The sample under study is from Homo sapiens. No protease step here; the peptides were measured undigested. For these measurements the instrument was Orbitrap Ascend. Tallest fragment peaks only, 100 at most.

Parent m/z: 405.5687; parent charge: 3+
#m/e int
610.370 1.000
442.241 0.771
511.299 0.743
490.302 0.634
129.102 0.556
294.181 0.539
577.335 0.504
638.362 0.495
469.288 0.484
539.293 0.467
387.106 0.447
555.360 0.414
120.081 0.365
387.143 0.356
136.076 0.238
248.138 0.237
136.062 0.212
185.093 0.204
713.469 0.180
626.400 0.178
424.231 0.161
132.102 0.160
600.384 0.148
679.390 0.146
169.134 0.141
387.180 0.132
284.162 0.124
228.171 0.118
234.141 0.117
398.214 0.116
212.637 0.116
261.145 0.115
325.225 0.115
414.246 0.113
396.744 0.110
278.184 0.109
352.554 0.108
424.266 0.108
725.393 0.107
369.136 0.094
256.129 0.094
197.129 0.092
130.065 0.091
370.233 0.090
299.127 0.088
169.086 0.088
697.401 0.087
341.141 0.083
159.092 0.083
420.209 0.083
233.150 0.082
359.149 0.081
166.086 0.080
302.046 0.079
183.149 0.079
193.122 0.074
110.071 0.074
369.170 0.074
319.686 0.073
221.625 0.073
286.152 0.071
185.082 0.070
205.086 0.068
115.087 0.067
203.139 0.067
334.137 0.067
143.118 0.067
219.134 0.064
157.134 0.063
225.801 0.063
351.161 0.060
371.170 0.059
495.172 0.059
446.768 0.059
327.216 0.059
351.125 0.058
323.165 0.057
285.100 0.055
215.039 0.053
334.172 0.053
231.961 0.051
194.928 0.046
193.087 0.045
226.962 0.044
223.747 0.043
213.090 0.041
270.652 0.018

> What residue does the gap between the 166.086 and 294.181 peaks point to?
The gap comes to 128.095. The residue that fits is lysine (K), residue mass 128.095.

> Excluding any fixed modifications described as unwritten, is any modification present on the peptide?
No, none.

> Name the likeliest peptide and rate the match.
#1 SPRTPVSPVKF | 0.99

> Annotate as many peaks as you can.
[(610.370, "a6"), (442.241, "b4"), (511.299, "a5"), (490.302, "y4"), (294.181, "y2"), (577.335, "y5"), (638.362, "b6"), (539.293, "b5"), (120.081, "imm F"), (185.093, "b2"), (424.231, "b4-H2O"), (284.162, "int(PVS)"), (261.145, "b5-H2O²⁺"), (325.225, "int(PVK)"), (414.246, "a4"), (725.393, "b7"), (197.129, "y3²⁺"), (697.401, "a7"), (166.086, "y1"), (319.686, "b6²⁺"), (221.625, "b4²⁺")]

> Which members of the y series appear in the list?
y1, y2, y3, y4 and y5.

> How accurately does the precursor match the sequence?
Calculated m/z 405.5679 implies an error of +1.9 ppm.